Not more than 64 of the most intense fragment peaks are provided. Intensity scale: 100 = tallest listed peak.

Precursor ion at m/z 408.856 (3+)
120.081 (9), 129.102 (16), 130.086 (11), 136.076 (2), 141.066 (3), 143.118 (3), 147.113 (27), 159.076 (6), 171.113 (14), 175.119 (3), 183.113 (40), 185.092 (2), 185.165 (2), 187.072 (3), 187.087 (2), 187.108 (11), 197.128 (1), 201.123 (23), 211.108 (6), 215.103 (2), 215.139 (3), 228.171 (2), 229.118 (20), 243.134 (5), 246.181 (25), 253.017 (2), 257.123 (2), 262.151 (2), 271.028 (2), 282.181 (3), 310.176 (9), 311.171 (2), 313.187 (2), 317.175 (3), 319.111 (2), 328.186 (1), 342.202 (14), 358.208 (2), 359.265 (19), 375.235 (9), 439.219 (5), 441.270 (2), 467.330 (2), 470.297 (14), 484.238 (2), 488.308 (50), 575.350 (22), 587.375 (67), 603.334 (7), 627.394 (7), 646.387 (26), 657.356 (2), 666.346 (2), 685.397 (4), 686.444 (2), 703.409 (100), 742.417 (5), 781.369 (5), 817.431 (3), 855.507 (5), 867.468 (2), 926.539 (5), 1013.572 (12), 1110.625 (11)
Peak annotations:
* 120.08 = immonium F
* 129.10 = y1-H2O
* 130.09 = y1-NH3
* 147.11 = y1
* 159.08 = a2
* 187.07 = b2
* 484.24 = y7++
* 666.35 = y5
* 781.37 = y6
Candidate peptides: {"GEAWDFDEKK": "probable"}
PTMs: none
Formula: C55H77N13O19
Monoisotopic mass: 1223.5459 Da
Share of listed intensity explained: 12%
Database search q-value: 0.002
Neutral mass: 1223.546 Da
Likely co-fragmented peptide: LPSALDNRPLK [z=3] - y5 627.39, y6 742.42, y7 855.51, b8 867.47, y8 926.54, y9 1013.57, y10 1110.63

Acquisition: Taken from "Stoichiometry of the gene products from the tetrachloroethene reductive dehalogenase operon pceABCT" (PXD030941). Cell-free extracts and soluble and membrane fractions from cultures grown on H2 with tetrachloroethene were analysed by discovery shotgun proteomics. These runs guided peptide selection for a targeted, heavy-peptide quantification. Proteins were cut into peptides with trypsin. These spectra were measured on Orbitrap Exploris 480.